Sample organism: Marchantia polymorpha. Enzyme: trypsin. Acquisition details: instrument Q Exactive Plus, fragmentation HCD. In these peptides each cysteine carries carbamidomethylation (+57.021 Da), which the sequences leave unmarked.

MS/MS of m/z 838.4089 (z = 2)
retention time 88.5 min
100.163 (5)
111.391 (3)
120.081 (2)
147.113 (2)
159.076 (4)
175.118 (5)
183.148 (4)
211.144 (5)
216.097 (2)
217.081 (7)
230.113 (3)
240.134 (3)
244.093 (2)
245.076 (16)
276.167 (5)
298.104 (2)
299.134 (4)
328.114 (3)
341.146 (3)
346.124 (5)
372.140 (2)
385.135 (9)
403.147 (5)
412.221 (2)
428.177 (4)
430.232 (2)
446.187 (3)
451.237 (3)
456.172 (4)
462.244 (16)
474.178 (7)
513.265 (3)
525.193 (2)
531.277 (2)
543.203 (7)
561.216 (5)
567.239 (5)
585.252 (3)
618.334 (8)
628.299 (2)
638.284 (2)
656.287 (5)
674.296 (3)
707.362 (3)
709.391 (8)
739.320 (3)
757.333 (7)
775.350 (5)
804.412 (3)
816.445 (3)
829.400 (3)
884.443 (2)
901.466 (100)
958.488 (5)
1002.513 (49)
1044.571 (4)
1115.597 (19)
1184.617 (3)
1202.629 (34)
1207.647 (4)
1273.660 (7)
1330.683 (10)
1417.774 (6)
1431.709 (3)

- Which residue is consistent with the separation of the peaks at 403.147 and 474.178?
  Delta = 71.031; match: alanine (A) (residue mass 71.037).

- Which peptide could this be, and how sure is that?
  DETGASLTPWGVWTR
Confidence in the match: 99%

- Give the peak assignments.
  TG internal 159.076, y1+ 175.118, GAS internal 216.097, a2+ 217.081, TGA internal 230.113, b2+ 245.076, y2+ 276.167, b3-H2O+ 328.114, b3+ 346.124, b4-H2O+ 385.135, b4+ 403.147, a5+ 446.187, y7++ 451.237, b5-H2O+ 456.172, y3+ 462.244, b5+ 474.178, b6-H2O+ 543.203, b6+ 561.216, y5+ 618.334, b7-H2O+ 656.287, b7+ 674.296, y13-H2O++ 707.362, b8-H2O+ 757.333, b8+ 775.350, y6+ 804.412, prec-H2O++ 829.400, y7-NH3+ 884.443, y7+ 901.466, y8+ 1002.513, y9+ 1115.597, y10-H2O+ 1184.617, y10+ 1202.629, y11+ 1273.660, y12+ 1330.683